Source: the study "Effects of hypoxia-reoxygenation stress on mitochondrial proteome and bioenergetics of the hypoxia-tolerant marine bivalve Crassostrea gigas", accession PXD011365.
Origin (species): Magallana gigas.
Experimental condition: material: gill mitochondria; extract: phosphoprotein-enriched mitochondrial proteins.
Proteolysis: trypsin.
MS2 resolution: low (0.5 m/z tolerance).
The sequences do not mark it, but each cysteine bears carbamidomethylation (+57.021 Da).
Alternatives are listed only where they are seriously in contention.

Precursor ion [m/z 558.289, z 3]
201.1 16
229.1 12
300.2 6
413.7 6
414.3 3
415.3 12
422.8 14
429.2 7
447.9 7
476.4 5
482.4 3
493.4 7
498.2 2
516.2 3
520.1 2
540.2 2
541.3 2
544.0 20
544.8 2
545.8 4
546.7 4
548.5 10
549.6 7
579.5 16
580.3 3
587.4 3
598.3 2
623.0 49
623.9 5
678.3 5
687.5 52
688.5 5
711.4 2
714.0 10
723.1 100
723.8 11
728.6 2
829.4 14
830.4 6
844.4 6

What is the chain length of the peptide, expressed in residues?
Number of residues: 16.

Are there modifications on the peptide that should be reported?
No, none to report.

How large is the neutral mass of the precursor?
Evaluating 3 × (m/z − 1.00728) gives 1671.845 Da.

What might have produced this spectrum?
{"DLAESATRPGITQDAK": "very high, 99%"}

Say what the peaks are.
- 201.1: a2 or y2-NH3
- 229.1: b2
- 300.2: b3
- 413.7: b8-H2O++
- 415.3: y8++
- 422.8: b8++
- 429.2: b4
- 493.4: y9++
- 498.2: b5-H2O
- 516.2: b5
- 544.0: y10++
- 579.5: y11++
- 587.4: b6
- 623.0: y12++
- 687.5: y13++
- 714.0: y14-H2O++
- 723.1: y14++
- 728.6: b14++
- 829.4: y8
- 830.4: y8 isotope
- 844.4: b8

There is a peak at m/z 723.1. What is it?
The ion observed at m/z 723.1 is y14++. It represents the last 14 residues (AESATRPGITQDAK), charge 2+.

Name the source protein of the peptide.
Epidermal growth factor receptor kinase substrate 8-like protein 1 (CGI_10021428, K1QRU9), residues 344 to 359.

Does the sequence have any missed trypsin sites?
Missed cleavages: none.

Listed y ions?
y8, y9, y10, y11, y12, y13 and y14.